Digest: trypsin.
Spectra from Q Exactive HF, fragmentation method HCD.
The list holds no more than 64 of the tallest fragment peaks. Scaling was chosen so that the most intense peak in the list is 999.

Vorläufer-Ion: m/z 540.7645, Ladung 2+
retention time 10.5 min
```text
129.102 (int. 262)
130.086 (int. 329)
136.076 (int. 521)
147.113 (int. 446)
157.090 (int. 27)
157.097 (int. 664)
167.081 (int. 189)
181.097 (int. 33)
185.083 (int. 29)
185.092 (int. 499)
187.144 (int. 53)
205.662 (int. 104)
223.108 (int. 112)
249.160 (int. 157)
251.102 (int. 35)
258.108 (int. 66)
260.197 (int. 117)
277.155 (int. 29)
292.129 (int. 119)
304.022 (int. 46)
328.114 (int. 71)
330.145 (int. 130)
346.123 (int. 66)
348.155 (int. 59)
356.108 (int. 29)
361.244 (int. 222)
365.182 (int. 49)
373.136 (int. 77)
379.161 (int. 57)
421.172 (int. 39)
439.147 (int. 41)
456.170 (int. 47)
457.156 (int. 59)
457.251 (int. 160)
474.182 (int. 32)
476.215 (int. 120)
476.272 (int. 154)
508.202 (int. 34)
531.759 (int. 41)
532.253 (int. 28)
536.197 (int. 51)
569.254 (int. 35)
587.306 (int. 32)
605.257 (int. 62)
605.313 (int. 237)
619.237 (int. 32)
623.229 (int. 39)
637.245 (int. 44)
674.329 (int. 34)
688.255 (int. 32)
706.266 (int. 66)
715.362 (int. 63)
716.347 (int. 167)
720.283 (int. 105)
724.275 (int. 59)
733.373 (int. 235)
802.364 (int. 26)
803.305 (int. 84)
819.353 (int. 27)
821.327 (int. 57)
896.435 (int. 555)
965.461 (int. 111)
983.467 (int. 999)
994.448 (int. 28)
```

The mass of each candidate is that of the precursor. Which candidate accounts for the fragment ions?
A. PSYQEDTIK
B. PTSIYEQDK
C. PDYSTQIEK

A. The matched b and y ions number 14 for A, 2 for B and 2 for C.

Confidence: 99%
Marked peaks:
129.102,y1-H2O
130.086,y1-NH3
136.076,imm Y
147.113,y1
157.097,a2
167.081,b2-H2O
185.092,b2
223.108,internal SY-CO
251.102,internal SY
258.108,internal QE
260.197,y2
292.129,internal YQ
328.114,internal EDT-H2O
330.145,b3-H2O
346.123,internal EDT
348.155,b3
361.244,y3
373.136,internal QED
379.161,internal SYQ
421.172,internal YQE
474.182,internal QEDT
476.215,b4
476.272,y4
508.202,internal SYQE
531.759,p-H2O(2+)
532.253,p-NH3(2+)
536.197,internal YQED
587.306,y5-H2O
605.257,b5
605.313,y5
715.362,y6-H2O
716.347,y6-NH3
720.283,b6
733.373,y6
821.327,b7
896.435,y7
965.461,y8-H2O
983.467,y8